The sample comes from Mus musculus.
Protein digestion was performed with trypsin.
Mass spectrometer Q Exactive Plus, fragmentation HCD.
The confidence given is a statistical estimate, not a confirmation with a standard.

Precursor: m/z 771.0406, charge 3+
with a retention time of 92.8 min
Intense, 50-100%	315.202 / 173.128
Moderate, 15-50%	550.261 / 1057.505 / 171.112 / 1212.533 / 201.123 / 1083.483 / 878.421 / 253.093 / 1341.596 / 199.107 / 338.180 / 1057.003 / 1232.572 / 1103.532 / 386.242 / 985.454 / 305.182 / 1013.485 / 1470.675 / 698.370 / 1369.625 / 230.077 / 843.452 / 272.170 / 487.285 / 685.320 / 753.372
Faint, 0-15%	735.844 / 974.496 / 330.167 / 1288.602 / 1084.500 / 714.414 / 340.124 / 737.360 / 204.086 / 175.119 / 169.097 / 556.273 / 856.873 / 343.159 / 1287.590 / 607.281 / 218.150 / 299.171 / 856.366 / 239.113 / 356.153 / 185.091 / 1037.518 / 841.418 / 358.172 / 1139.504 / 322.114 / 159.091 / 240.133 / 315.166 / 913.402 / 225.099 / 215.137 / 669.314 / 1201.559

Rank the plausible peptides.
TPSGNVWVTHEEMENLTAPAK [almost certain]

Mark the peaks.
218.150	y2
315.202	y3
386.242	y4
487.285	y5
714.414	y7
843.452	y8
974.496	y9
1103.532	y10
1232.572	y11
1369.625	y12
685.320	y12²⁺
1470.675	y13
735.844	y13²⁺
878.421	y15²⁺
1013.485	y18²⁺
1057.003	y19²⁺
199.107	b2
343.159	b4
556.273	b6
841.418	b8
669.314	b12²⁺
856.366	b15²⁺
201.123	y2-NH3
171.112	a2
315.166	a4
169.097	internal-AP
185.091	internal-PS
215.137	internal-LT
239.113	internal-TH
240.133	internal-APA
338.180	internal-VTH
356.153	internal-PSGN
358.172	internal-SGNV
159.091	W immonium
856.873	b15²⁺ isotope
1057.505	y19²⁺ isotope

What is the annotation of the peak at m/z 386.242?
Identity of m/z 386.242: y4 - the last 4 residues (APAK), charge 1+.

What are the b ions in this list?
b2, b4, b6, b8, b12 and b15.